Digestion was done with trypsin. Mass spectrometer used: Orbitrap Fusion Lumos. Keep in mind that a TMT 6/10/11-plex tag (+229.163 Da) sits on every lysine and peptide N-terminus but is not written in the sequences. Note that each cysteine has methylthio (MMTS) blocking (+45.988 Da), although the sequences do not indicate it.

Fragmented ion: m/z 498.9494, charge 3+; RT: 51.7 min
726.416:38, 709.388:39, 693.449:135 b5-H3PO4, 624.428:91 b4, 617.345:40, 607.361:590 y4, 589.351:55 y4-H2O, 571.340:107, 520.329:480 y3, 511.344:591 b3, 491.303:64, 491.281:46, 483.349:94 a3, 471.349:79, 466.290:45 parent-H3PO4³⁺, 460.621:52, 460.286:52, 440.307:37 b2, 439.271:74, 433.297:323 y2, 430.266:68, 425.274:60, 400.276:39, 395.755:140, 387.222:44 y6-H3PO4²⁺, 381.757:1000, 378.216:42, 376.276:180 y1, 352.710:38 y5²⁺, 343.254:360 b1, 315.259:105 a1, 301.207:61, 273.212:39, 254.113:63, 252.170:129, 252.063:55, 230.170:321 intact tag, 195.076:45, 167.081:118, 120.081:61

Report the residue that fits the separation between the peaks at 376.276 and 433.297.
Difference 57.021, in line with glycine (G) (residue mass 57.021).

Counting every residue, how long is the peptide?
It contains 10 residues.

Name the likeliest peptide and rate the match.
1. IPALS(ph)PSSGK, firm, 99%